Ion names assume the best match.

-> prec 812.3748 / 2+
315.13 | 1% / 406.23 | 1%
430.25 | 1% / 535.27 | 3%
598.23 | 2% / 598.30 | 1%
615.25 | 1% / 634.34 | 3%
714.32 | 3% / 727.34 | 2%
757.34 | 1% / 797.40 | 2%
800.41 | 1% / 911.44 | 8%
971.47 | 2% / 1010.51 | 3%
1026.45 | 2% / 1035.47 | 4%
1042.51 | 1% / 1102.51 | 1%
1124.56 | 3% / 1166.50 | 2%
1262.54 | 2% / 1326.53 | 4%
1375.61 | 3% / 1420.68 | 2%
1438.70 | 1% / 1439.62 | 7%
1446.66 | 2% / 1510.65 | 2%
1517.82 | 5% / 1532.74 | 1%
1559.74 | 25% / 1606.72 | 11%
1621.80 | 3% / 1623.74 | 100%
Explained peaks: y4 598.30, y5 727.34, y6-CH4SO 800.41, y8-CH4SO 971.47, b9 1026.45, y8 1035.47, y9-CH4SO 1102.51, y9 1166.50, y10-CH4SO 1262.54, y10 1326.53, y11-CH4SO 1375.61, y11 1439.62, y12-CH4SO 1446.66, y12 1510.65, precursor 1623.74
First choice: LALC(cam)MGNHELYM(ox)R
Confidence: 0.90
Calculated monoisotopic mass: 1622.7367 Da; Bonds covered: 7 of 12; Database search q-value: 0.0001; Precursor neutral mass: 1622.735 Da; Order taken from the database: G6-H8, L10-R13

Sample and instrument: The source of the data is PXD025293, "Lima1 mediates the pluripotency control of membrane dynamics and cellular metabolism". Sample origin: Mus musculus. Sample details: treatment: proximity-dependent biotinylation of Lima1 interactors; extract: anti-biotin antibody enrichment of biotinylated peptides. Peptides were generated by digestion with trypsin. The peptides were measured on timsTOF Pro. Fragment peaks have been charge-reduced to 1+ wherever their charge could be determined.